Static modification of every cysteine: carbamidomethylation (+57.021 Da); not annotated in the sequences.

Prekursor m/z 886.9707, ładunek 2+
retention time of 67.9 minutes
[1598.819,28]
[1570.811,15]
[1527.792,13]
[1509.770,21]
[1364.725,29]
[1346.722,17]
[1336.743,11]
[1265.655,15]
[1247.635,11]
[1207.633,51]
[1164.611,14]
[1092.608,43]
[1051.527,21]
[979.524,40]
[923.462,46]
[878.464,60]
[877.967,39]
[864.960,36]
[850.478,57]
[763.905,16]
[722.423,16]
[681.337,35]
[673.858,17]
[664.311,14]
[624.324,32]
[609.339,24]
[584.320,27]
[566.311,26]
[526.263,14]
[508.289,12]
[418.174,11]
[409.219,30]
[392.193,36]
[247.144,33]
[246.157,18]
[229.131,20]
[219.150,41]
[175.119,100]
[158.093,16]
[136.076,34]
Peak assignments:
y1: 175.119
prec-NH3++: 878.464
y7: 850.478
y10: 1207.633
b7: 923.462
y9: 1092.608
a2: 219.150
y8: 979.524
prec-H2O++: 877.967
b3-H2O: 392.193
b5: 681.337
Y immonium: 136.076
b2: 247.144
b10-H2O++: 624.324
y3: 409.219
b11: 1364.725
b13: 1598.819
b4: 566.311
y5: 609.339
b8: 1051.527
b12-H2O: 1509.770
b2-H2O: 229.131
y2: 246.157
b11-H2O: 1346.722
b11-H2O++: 673.858
y6: 722.423
y1-NH3: 158.093
y12++: 763.905
b10: 1265.655
b5-NH3: 664.311
b8++: 526.263
b9: 1164.611
b12: 1527.792
y4: 508.289
b10-H2O: 1247.635
First choice: VFYRDIEQLTVYAR 99%
Modifications: none | Calculated monoisotopic mass: 1771.9257 Da | Share of listed intensity explained: 91% | Cleavages seen: 11 of 13 | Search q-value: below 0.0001 | From protein: Extrinsic protein in photosystem II (Esi_0099_0089, D8LUC2) | Taxon: Ectocarpus siliculosus | Precursor neutral mass: 1771.927 Da | Stretches of unproven order: V1-F2, Y3-R4

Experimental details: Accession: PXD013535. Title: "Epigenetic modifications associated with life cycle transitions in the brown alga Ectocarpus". Biological source: Ectocarpus siliculosus. The sample: strain: Ec32; material: histones from isolated nuclei; extract: acid-extracted histones, SDS-PAGE gel band, protease digest. The protein sample was treated with trypsin for digestion. MS instrument: Q Exactive HF-X | fragmentation: HCD.